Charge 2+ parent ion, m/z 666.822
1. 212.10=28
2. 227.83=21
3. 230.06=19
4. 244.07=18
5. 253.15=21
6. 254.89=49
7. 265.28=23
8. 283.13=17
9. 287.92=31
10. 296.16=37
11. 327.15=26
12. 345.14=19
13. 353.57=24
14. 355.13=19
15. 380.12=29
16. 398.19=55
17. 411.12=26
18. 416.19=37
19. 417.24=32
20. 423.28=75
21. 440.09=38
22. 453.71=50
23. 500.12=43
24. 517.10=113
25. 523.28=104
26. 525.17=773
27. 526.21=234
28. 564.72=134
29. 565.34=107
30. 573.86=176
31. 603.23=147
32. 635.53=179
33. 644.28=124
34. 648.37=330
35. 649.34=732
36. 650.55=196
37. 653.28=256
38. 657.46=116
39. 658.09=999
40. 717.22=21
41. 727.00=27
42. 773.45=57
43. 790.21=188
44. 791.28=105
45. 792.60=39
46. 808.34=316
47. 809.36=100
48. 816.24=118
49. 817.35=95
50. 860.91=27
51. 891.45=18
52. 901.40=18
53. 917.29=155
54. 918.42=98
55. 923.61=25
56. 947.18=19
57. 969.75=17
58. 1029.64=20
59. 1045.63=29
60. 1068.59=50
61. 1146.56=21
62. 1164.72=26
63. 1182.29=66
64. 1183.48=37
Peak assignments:
* 265.28 = y2
* 287.92 = b3
* 327.15 = y5^2
* 398.19 = b4-H2O
* 411.12 = y3-NH3
* 416.19 = b4
* 500.12 = b5-NH3
* 517.10 = b5
* 523.28 = y8^2
* 525.17 = y4
* 526.21 = y4 iso1
* 564.72 = y9-H2O^2
* 573.86 = y9^2
* 653.28 = y5
* 658.09 = parent-H2O^2
* 790.21 = b7-H2O
* 808.34 = b7
* 809.36 = b7 iso1
* 816.24 = y6
* 917.29 = y7
* 918.42 = y7 iso1
* 1146.56 = y9
* 1182.29 = b10
* 1183.48 = b10 iso1
Best match: ADTQTYQPYNK[Label:2H(4)] (confidence 99%)
Chemical formula: C58H81[2H]4N15O21 | Intensity explained: 58% | Backbone bonds with an ion: 8 of 10 | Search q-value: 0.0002 | Protein match: Enhancer of rudimentary homolog (ERH, P84090) | Position in protein: 74-84

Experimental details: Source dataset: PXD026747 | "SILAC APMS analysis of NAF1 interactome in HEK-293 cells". Sampled organism(s): Homo sapiens. Conditions of this sample: strain: Flp-In T-REx 293; material: cells; time: 3 h induction. Protease for the digest: trypsin. Acquisition instrument: LTQ Orbitrap Elite. Fragments were measured at unit resolution, so match them within 0.5 m/z.